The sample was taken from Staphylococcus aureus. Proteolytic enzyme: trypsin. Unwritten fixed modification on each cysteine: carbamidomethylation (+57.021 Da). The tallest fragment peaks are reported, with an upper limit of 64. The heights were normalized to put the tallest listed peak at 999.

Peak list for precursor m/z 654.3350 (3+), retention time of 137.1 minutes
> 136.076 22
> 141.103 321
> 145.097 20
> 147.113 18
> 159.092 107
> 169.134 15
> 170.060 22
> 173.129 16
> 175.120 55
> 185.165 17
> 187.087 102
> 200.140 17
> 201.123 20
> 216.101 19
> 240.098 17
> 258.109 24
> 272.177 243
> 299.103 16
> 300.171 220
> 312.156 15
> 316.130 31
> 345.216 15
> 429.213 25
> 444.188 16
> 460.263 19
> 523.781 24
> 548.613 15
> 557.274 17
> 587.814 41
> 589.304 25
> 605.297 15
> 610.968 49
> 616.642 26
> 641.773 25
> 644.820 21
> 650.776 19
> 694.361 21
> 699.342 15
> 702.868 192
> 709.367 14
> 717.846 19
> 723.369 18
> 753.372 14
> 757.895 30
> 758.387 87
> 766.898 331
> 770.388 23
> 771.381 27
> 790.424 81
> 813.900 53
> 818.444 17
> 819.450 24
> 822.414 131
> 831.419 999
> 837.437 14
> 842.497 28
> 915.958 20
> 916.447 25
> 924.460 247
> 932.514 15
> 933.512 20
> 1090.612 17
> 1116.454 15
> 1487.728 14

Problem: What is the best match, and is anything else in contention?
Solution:
- LWEQVMQLSKEERER, high

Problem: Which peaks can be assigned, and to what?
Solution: 175.120 y1; 460.263 y3; 589.304 y4; 523.781 y8²⁺; 587.814 y9²⁺; 702.868 y11²⁺; 766.898 y12²⁺; 831.419 y13²⁺; 924.460 y14²⁺; 616.642 y14³⁺; 300.171 b2; 429.213 b3; 557.274 b4; 916.447 y7-NH3; 644.820 y10-NH3²⁺; 694.361 y11-NH3²⁺; 757.895 y12-H2O²⁺; 758.387 y12-NH3²⁺; 822.414 y13-H2O²⁺; 272.177 a2; 173.129 internal LS-CO; 201.123 internal LS; 240.098 internal EQ-H2O; 258.109 internal EQ; 316.130 internal WE; 444.188 internal WEQ; 159.092 imm. W